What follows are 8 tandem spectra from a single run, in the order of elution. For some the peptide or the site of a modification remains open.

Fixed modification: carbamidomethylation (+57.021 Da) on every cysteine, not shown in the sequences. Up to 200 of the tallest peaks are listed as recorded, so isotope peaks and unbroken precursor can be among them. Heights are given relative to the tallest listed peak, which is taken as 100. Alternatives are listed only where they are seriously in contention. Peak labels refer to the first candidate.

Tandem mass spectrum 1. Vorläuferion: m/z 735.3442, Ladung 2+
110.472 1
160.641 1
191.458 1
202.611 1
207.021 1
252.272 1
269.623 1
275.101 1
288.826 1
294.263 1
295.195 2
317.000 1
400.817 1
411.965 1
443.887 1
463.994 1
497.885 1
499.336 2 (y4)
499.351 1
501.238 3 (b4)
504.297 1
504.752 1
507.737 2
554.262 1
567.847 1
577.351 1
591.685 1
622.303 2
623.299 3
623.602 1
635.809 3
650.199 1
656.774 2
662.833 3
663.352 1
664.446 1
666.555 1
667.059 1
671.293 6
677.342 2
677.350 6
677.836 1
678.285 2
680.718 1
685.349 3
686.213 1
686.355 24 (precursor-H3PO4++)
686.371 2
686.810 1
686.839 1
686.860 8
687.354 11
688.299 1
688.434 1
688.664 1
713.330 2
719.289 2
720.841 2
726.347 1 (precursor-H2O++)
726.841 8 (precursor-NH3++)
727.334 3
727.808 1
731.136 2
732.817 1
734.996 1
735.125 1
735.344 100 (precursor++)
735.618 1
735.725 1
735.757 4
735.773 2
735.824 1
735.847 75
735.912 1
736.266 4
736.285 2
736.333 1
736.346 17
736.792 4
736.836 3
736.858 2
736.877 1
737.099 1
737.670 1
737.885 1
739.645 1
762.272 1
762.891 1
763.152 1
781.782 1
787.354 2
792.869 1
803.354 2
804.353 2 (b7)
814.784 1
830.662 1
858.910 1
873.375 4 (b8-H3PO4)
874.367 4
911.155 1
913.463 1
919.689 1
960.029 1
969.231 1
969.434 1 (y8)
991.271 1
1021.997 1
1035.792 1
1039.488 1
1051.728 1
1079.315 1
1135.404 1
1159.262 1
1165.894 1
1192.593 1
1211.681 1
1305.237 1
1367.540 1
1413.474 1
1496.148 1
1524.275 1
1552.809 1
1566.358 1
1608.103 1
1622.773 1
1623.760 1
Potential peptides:
1. RNTEESSS(ph)PVRK (0.75)
2. something unlisted (0.25)

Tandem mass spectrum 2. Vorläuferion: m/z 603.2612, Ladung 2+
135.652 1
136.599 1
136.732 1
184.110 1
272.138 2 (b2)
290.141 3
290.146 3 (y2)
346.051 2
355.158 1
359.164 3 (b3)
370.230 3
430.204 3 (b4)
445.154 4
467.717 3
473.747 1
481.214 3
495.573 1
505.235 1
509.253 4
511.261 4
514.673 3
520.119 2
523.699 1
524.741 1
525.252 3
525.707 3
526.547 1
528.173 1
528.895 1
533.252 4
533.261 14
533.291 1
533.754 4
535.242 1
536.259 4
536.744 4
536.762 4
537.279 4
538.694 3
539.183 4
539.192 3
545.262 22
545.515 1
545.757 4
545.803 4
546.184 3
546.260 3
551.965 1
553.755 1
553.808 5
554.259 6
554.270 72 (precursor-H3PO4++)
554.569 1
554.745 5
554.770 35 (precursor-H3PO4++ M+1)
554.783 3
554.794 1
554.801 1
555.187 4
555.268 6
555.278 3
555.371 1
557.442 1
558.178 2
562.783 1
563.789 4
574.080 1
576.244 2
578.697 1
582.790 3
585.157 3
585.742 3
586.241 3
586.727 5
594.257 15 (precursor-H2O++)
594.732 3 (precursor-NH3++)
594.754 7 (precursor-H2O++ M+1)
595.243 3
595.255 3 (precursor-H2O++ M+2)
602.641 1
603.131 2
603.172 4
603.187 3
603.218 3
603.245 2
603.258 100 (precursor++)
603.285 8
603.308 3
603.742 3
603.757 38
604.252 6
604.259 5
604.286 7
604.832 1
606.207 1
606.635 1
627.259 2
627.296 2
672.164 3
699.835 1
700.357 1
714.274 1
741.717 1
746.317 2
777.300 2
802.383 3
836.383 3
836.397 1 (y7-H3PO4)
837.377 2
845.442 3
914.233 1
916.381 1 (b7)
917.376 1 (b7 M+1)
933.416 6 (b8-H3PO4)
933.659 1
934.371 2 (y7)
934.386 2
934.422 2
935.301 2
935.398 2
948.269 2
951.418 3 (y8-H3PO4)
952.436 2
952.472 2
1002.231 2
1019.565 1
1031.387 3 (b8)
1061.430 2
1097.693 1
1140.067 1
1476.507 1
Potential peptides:
1. RDSAS(ph)YRDR (0.95)
Protein: Probable ATP-dependent RNA helicase DDX17 (DDX17, Q92841) | Position in protein: 597-605

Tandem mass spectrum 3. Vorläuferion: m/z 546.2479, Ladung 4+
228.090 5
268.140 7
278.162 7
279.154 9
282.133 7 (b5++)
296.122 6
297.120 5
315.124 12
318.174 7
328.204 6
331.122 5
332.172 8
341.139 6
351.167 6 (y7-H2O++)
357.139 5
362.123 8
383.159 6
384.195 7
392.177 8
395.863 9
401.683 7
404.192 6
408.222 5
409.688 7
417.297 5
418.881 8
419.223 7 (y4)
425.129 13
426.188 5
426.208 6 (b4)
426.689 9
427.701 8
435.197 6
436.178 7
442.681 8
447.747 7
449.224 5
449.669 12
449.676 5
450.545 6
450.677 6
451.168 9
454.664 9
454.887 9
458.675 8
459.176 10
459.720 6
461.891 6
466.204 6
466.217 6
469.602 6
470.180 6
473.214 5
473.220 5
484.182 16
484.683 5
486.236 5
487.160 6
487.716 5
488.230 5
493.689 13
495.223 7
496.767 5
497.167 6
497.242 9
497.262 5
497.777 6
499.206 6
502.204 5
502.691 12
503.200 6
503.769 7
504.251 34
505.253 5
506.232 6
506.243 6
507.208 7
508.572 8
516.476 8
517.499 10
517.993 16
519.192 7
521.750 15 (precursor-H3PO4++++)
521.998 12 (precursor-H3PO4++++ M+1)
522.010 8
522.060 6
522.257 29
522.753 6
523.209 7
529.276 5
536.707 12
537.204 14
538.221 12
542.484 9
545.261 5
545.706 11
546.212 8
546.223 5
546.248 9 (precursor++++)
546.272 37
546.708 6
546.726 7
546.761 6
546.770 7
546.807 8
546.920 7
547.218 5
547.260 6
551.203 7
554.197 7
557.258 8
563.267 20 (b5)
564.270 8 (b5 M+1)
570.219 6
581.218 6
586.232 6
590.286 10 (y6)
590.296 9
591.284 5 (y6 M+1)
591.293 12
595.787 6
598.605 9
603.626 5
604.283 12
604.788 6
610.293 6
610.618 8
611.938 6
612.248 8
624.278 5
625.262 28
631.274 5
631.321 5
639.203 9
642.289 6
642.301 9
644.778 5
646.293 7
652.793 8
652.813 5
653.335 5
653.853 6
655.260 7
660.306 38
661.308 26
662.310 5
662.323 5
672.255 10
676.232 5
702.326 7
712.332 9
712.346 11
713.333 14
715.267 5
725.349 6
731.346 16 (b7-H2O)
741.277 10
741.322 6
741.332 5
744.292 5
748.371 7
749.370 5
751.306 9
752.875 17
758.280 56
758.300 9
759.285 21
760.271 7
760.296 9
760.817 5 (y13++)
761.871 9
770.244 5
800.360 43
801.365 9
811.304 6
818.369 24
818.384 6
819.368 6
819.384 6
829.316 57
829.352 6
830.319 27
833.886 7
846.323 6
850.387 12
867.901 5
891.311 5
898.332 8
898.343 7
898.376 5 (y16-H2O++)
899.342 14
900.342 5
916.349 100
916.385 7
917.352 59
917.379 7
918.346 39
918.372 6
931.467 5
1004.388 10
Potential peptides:
1. DRPGHVSQKY(ph)SQEGNSGQK (0.55)
2. something unlisted (0.45)

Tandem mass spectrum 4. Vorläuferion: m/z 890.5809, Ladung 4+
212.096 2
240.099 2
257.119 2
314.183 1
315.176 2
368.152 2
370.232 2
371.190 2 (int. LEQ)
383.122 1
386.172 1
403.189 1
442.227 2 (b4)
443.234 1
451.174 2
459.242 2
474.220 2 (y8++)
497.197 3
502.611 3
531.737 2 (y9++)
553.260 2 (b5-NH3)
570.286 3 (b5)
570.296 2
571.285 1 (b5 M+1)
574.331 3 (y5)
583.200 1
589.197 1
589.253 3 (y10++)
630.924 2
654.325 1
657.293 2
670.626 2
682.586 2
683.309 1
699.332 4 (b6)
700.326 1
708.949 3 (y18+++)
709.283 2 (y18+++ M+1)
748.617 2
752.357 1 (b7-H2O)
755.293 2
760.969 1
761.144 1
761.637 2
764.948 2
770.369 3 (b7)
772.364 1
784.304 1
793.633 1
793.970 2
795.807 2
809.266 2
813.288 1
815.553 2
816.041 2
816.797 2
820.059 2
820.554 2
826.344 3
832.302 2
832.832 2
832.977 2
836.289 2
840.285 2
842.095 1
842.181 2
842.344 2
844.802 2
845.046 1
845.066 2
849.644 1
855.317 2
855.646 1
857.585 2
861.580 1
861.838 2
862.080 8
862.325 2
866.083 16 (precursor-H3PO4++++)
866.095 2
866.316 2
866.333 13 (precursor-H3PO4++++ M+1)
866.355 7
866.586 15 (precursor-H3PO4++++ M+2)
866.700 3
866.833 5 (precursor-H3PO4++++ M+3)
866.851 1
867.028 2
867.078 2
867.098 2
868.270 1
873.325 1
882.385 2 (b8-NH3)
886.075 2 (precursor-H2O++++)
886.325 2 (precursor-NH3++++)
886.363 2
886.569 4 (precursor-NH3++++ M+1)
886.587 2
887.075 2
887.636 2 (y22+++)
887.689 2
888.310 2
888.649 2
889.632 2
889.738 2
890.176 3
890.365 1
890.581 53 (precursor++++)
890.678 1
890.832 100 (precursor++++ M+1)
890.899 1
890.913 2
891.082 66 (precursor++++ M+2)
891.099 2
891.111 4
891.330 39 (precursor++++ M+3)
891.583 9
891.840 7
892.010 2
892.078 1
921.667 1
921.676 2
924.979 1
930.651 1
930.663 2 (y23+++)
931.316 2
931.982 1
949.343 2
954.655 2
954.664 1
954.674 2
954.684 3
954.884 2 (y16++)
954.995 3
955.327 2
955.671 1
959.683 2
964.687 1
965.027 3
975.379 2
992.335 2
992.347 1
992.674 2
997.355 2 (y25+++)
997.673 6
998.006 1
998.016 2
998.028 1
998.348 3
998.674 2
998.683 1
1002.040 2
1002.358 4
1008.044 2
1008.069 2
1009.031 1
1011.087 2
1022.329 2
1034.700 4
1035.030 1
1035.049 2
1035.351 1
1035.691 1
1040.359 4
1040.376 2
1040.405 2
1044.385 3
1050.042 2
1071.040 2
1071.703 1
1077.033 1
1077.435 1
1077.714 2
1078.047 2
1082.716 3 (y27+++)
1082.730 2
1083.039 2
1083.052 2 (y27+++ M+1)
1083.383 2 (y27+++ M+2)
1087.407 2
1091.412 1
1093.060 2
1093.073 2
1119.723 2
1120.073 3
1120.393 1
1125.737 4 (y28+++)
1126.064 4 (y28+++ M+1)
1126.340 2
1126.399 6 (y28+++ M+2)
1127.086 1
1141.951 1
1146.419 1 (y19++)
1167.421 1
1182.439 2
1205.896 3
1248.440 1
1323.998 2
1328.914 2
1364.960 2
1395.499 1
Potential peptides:
1. ALEQQEAESDS(ph)S(ph)DTEEKDDDDDDEEDVGKR (0.30)
2. ALEQQEAES(ph)DSS(ph)DTEEKDDDDDDEEDVGKR (0.20)
3. ALEQQEAES(ph)DS(ph)SDTEEKDDDDDDEEDVGKR (0.15)
4. ALEQQEAESDS(ph)SDT(ph)EEKDDDDDDEEDVGKR (0.10)
5. something unlisted (0.25)
Same sequence; the site is what is uncertain.

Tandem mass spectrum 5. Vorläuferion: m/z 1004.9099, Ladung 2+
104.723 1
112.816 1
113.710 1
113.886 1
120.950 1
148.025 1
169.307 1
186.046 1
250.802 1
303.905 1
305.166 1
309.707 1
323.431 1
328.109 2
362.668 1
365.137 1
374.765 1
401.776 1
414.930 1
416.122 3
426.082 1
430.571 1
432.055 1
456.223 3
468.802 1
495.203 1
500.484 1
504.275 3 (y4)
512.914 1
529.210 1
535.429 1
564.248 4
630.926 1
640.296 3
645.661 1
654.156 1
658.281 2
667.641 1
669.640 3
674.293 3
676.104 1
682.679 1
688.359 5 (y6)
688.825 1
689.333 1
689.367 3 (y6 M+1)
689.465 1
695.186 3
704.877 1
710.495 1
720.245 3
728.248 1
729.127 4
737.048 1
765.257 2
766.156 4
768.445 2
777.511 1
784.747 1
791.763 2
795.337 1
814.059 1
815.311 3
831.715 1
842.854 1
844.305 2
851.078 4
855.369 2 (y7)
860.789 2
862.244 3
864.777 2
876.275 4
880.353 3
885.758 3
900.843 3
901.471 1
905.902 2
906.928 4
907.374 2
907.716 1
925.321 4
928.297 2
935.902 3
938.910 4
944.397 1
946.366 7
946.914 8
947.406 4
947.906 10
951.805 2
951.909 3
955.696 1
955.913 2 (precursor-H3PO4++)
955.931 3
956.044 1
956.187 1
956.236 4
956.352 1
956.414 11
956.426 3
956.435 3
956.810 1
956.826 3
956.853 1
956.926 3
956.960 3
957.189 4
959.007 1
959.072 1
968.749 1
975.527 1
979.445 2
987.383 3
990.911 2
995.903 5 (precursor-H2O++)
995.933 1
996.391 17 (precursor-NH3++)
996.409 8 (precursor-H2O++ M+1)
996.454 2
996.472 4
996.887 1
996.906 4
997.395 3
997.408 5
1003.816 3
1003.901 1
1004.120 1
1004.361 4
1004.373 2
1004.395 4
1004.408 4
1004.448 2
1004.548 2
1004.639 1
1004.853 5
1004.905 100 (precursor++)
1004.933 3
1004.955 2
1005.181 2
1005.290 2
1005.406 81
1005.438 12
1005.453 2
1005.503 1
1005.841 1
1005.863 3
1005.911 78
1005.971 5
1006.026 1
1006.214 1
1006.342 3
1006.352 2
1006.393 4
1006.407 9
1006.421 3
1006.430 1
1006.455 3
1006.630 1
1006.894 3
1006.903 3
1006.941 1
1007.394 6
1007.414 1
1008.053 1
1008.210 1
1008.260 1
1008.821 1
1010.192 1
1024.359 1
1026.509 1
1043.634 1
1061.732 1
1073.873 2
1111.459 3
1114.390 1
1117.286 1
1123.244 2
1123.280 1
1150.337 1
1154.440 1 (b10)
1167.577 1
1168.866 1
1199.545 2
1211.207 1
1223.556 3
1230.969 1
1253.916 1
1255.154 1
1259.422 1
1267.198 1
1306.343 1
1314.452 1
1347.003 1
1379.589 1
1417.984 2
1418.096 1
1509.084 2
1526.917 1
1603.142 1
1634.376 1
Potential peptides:
1. ERES(ph)SANNSVS(ph)PSESLR (0.25)
2. ERESS(ph)ANNSVS(ph)PSESLR (0.20)
3. ERESSANNS(ph)VS(ph)PSESLR (0.05)
4. something unlisted (0.50)
Same sequence; the site is what is uncertain.

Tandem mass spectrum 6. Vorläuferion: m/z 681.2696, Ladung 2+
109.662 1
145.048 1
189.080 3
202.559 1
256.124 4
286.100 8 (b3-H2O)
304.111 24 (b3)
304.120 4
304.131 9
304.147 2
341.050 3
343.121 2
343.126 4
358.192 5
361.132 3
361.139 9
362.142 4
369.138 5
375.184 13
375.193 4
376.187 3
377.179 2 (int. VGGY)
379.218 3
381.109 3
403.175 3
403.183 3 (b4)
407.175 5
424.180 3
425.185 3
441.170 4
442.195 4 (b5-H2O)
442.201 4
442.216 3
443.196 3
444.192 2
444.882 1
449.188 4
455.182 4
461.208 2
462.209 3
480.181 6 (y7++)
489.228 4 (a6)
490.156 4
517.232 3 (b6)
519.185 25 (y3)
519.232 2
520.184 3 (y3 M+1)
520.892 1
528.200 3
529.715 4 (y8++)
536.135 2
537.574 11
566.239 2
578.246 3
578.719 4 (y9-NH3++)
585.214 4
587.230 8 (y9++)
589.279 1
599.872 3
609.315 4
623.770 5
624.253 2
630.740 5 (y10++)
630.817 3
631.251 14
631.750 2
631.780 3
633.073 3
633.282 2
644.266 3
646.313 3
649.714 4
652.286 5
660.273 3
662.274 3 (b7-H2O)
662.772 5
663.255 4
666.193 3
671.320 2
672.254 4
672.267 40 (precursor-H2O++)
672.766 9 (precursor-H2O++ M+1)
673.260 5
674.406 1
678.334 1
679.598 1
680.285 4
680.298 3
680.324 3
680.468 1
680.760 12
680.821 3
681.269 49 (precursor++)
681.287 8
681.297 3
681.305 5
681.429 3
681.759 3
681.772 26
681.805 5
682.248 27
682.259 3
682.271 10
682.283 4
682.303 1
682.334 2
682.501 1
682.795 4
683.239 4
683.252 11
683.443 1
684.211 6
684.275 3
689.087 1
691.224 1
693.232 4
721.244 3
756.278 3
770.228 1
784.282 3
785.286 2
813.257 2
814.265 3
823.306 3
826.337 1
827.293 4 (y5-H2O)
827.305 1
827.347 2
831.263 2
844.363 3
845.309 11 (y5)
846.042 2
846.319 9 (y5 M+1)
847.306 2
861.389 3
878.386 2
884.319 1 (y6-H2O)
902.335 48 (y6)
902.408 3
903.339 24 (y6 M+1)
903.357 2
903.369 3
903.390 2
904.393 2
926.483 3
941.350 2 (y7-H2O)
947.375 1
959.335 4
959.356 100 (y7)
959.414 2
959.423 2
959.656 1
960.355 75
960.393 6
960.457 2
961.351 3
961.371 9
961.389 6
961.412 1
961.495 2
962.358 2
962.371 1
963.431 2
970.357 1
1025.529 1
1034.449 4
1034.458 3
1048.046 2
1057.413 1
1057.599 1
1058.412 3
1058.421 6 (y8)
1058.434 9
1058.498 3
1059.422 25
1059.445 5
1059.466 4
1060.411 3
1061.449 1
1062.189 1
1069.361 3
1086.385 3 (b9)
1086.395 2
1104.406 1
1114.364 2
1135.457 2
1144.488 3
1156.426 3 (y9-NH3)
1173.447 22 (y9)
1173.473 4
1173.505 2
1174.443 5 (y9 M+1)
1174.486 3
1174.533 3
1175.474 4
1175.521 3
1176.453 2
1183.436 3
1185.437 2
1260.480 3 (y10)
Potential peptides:
1. TSDVGGYYY(ph)EK (0.98)
Protein: Microtubule-associated protein 1B (MAP1B, P46821) | Position in protein: 1898-1908

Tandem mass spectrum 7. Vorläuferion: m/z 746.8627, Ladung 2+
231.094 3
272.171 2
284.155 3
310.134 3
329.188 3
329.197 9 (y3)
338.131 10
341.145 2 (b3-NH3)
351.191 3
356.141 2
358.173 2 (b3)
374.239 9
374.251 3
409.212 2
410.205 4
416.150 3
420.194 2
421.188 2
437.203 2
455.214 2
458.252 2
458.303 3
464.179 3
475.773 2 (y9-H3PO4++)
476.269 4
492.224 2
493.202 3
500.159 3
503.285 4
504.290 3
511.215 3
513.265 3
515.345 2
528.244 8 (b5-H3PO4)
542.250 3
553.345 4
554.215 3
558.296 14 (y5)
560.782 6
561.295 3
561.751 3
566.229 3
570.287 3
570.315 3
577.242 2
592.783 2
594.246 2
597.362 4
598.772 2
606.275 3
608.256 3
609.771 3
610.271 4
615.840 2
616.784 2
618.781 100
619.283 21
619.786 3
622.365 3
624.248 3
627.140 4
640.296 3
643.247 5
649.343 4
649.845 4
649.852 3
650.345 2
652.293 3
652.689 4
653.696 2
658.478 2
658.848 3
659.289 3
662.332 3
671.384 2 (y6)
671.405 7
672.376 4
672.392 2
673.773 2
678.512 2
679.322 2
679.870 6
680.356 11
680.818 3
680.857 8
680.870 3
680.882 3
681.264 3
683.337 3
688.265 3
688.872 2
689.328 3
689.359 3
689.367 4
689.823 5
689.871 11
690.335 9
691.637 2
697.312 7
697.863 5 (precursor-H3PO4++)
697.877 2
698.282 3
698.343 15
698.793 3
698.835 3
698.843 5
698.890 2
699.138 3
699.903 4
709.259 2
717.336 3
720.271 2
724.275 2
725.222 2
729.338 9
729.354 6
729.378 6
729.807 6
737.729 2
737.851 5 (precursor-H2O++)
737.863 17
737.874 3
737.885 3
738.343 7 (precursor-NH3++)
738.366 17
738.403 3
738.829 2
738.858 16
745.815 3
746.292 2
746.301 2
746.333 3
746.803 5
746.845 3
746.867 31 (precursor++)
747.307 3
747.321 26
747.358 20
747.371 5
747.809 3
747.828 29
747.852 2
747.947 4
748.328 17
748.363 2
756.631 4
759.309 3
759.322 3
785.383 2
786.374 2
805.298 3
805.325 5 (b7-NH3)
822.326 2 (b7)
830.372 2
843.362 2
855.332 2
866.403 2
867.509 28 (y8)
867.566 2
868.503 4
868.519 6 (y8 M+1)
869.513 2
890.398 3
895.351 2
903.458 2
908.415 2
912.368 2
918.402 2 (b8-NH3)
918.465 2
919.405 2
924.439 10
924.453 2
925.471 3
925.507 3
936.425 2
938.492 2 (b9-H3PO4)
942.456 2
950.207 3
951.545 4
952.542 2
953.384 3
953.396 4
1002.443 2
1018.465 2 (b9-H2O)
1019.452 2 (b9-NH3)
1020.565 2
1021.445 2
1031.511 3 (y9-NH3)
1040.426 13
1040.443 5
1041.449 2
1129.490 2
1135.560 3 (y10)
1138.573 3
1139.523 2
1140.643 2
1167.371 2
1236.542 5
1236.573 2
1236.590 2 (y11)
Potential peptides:
1. QQTST(ph)PVLTQPGR (0.50)
2. QQTS(ph)TPVLTQPGR (0.35)
3. something unlisted (0.15)
Same sequence; the site is what is uncertain.
Protein: Rho GTPase-activating protein 21 (ARHGAP21, Q5T5U3) | Position in protein: 230-242

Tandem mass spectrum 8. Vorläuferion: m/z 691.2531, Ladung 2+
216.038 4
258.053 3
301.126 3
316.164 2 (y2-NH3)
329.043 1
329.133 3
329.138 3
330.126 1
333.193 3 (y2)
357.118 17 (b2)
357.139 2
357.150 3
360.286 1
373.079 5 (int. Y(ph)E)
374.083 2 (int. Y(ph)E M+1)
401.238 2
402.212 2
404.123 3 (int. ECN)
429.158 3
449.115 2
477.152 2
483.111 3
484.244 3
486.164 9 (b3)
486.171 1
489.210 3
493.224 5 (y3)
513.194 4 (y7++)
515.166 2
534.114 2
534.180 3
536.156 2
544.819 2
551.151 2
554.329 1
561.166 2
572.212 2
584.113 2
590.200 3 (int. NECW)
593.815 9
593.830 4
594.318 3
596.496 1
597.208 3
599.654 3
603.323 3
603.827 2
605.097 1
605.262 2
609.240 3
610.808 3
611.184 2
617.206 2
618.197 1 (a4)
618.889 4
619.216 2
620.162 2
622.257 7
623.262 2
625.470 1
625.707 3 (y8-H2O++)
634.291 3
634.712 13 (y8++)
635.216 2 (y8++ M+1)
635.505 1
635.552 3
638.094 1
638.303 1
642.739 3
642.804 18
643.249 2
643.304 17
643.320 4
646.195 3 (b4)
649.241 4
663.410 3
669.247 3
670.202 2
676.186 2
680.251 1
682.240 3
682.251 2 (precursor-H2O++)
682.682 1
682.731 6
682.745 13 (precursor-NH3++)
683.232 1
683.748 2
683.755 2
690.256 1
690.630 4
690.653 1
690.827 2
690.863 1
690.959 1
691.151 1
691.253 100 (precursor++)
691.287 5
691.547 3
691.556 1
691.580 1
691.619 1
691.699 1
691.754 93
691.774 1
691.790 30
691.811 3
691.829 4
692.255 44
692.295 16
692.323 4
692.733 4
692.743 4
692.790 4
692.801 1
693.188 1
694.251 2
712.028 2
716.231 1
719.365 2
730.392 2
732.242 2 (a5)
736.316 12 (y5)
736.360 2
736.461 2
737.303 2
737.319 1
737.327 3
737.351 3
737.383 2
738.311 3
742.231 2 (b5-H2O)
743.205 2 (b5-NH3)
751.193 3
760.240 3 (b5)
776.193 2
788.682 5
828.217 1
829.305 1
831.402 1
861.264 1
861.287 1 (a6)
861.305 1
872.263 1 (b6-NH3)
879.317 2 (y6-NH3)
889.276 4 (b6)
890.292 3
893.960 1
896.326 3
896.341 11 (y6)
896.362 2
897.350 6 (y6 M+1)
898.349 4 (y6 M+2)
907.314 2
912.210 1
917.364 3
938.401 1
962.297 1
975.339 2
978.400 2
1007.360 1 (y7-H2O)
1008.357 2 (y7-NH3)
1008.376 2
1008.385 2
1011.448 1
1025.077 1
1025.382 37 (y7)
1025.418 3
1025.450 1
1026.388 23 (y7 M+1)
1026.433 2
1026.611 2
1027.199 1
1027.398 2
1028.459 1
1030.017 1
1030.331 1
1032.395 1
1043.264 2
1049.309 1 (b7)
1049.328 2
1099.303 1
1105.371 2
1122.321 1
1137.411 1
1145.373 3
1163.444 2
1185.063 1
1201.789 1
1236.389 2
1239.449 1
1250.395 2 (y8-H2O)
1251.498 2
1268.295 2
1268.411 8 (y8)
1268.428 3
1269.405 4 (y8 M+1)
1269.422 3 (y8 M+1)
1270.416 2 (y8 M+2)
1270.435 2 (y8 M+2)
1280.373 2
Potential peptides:
1. LY(ph)ECNECWK (0.99)
Protein: Zinc finger protein 620 (ZNF620, Q6ZNG0) | Position in protein: 307-315

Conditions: Sample: Homo sapiens. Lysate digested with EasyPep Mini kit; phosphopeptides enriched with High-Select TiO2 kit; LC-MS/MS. The enzyme used for digestion was trypsin.